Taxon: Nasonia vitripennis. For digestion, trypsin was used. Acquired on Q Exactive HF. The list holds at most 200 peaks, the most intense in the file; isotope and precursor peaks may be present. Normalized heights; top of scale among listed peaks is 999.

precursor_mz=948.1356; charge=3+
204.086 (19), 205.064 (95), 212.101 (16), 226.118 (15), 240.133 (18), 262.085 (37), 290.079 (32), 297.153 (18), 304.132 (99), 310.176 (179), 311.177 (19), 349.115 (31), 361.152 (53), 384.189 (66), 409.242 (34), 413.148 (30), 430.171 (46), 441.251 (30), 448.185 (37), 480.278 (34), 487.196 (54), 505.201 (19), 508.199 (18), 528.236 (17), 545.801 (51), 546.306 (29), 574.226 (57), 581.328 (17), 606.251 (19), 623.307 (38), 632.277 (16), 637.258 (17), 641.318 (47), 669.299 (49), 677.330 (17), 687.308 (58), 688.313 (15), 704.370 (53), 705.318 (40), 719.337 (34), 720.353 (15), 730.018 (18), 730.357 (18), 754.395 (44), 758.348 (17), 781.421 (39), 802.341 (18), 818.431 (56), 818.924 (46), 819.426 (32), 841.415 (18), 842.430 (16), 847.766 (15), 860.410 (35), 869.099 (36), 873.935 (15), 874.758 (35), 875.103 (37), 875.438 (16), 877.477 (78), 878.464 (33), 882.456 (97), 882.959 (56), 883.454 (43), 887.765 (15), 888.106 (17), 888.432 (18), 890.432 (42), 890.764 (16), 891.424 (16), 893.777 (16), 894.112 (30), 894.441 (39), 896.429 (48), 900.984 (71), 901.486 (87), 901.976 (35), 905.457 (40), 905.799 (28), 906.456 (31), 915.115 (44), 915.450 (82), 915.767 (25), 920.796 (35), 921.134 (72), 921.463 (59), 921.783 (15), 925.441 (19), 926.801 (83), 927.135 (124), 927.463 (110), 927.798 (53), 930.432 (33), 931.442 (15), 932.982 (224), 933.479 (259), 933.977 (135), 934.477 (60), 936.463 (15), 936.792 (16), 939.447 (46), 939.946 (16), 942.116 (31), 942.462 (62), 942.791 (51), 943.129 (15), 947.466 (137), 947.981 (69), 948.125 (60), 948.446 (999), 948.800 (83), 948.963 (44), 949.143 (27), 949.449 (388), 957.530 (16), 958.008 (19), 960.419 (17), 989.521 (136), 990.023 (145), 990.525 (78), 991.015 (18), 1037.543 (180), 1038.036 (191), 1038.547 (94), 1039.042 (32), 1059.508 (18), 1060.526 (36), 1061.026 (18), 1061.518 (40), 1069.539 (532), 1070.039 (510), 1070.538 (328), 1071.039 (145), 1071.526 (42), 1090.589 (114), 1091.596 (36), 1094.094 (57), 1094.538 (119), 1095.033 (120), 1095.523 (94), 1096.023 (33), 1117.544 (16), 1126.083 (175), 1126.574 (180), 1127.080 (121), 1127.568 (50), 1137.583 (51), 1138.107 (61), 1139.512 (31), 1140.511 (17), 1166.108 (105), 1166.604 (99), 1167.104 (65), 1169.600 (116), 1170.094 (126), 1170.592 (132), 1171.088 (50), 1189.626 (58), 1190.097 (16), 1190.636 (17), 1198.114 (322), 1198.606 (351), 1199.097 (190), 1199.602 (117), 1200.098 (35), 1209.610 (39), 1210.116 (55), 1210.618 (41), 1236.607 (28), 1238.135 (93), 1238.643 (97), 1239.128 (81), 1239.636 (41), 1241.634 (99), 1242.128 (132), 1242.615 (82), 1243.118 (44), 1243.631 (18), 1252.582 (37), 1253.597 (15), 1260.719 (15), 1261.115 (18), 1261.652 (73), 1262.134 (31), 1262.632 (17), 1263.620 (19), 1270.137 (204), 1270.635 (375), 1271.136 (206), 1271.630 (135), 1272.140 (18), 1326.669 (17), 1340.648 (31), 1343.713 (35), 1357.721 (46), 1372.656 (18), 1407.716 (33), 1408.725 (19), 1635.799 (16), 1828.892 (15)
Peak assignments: int GM[Oxidation] at 205.064, int PQ at 226.118, b3-64 at 240.133, int GM[Oxidation]G at 262.085, b4-64 at 297.153, b3 at 304.132, y2 at 310.176, y2 13C at 311.177, int GM[Oxidation]GS at 349.115, b4 at 361.152, b5-64 at 384.189, y3 at 409.242, b5-18 at 430.171, b5 at 448.185, y4 at 480.278, b6-18 at 487.196, b6 at 505.201, b7-64 at 528.236, y10^2 at 545.801, y10^2 13C at 546.306, b7-18 at 574.226, y5 at 581.328, a8 at 677.330, b8-18 at 687.308, b8-18 13C at 688.313, y13^2 at 704.370, b8 at 705.318, y15^2 at 818.431, y16-17^2 at 873.935, y8 at 877.477, y16^2 at 882.456, y16^2 13C at 882.959, y16^2 13C2 at 883.454, y17-64^2 at 900.984, y17-64^2 13C at 901.486, y26^3 at 915.115, y26^3 13C at 915.450, precursor-64^3 at 926.801, precursor-64^3 13C at 927.135, precursor-64^3 13C2 at 927.463, precursor-64^3 13C3 at 927.798, y17^2 at 932.982, y17^2 13C at 933.479, y17^2 13C2 at 933.977, y17^2 13C3 at 934.477, precursor-18^3 at 942.116, precursor-17^3 at 942.462, precursor-17^3 13C at 942.791, precursor-17^3 13C2 at 943.129, precursor^3 at 948.125, b10-18 at 960.419, y18^2 at 989.521, y18^2 13C at 990.023, y18^2 13C2 at 990.525, y19-64^2 at 1037.543, y19-64^2 13C at 1038.036, y19-64^2 13C2 at 1038.547, y19-64^2 13C3 at 1039.042, y19-18^2 at 1060.526, y19-18^2 13C at 1061.026, y19-18^2 13C2 at 1061.518, y19^2 at 1069.539, y19^2 13C at 1070.039, y19^2 13C2 at 1070.538, y19^2 13C3 at 1071.039, y10 at 1090.589, y10 13C at 1091.596, y20-17^2 at 1117.544, y20^2 at 1126.083, y22-64^2 at 1166.108, y22-64^2 13C at 1166.604, y22-64^2 13C2 at 1167.104, y21^2 at 1169.600, y21^2 13C at 1170.094, y21^2 13C2 at 1170.592, y21^2 13C3 at 1171.088, y22^2 at 1198.114, y22^2 13C at 1198.606, y22^2 13C2 at 1199.097, y22^2 13C3 at 1199.602, y24-64^2 at 1238.135, y24-64^2 13C at 1238.643, y23^2 at 1241.634, y23^2 13C at 1242.128, y12 at 1260.719, y24-18^2 at 1261.115, y24^2 at 1270.137, y24^2 13C at 1270.635, y24^2 13C2 at 1271.136, y24^2 13C3 at 1271.630, y13 at 1407.716, y13 13C at 1408.725
Ranking:
- VGM[Oxidation]GSGSIC[Carbamidomethyl]ITQEVM[Oxidation]AVGRPQATAVYK (99%)
Mods: oxidation on M3, carbamidomethylation on C9 and oxidation on M15 | Calculated monoisotopic mass: 2841.3823 Da | Precursor mass error: +0.9 ppm | Intensity explained: 63% | Backbone bonds with an ion: 19 of 26 | Protein's organism: Nasonia vitripennis